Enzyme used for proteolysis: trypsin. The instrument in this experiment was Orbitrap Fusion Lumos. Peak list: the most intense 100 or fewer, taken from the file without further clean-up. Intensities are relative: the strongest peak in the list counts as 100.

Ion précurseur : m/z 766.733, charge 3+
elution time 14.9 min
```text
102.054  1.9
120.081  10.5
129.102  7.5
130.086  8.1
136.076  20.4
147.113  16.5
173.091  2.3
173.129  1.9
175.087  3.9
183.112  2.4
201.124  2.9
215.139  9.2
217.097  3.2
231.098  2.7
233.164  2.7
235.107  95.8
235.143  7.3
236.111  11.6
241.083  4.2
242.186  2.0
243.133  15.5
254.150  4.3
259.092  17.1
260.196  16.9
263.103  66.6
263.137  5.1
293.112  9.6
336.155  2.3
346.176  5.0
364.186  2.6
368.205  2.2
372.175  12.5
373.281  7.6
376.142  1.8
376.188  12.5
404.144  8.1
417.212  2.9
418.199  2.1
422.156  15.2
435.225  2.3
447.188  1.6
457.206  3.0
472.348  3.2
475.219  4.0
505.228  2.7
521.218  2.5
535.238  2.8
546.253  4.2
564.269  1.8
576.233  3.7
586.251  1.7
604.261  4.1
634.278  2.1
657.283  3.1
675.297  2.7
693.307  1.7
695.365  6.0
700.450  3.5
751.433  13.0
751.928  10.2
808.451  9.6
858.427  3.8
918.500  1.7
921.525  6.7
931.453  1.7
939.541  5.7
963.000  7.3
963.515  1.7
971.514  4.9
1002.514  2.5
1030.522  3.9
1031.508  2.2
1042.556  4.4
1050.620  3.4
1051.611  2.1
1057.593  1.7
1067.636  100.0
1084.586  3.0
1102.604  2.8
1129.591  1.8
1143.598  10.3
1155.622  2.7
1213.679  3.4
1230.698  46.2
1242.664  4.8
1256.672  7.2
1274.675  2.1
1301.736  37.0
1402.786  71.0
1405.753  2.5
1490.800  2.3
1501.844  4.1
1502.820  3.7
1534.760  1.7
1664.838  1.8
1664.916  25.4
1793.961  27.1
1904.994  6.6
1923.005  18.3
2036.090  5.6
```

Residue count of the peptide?
Residues: 19.

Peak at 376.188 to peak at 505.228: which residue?
The spacing comes out at 129.040. That corresponds to glutamate (E), residue mass 129.043.

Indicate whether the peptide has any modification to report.
No, nothing to report.

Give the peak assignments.
  102.054 imm(E)
  120.081 imm(F)
  129.102 y1-18
  130.086 y1-17
  136.076 imm(Y)
  147.113 y1
  173.091 TA internal
  173.129 VT-28 internal
  183.112 VT-18 internal
  201.124 VT internal
  215.139 IE-28 internal
  231.098 EE-28 internal
  235.107 a2
  235.143 YV-28 internal
  236.111 a2 iso1
  241.083 EE-18 internal
  242.186 y2-18
  243.133 IE internal
  259.092 EE internal
  260.196 y2
  263.103 b2
  263.137 YV internal
  293.112 EY internal
  336.155 TAY internal
  346.176 YVT-18 internal
  364.186 YVT internal
  368.205 PNR internal
  372.175 IEE internal
  373.281 y3
  376.188 b3
  404.144 EEY-18 internal
  422.156 EEY internal
  435.225 YVTA internal
  472.348 y4
  505.228 b4
  535.238 IEEY internal
  634.278 b5
  695.365 PNRPMV internal
  751.433 y13^2+
  751.928 y13^2+ iso1
  1050.620 y9-17
  1067.636 y9
  1213.679 y10-17
  1230.698 y10
  1301.736 y11
  1402.786 y12
  1501.844 y13
  1664.916 y14
  1793.961 y15
  1904.994 y16-18
  1923.005 y16
  2036.090 y17

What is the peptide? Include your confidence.
DFIEEYVTAYPNRPMVLLK - 99%

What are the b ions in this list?
b2, b3, b4 and b5.

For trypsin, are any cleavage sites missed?
Missed sites: 0.

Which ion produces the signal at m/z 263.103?
The signal at m/z 263.103 corresponds to b2, namely the first 2 residues (DF), charge 1+.

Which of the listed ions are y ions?
y1, y2, y3, y4, y9, y10, y11, y12, y13, y14, y15, y16 and y17.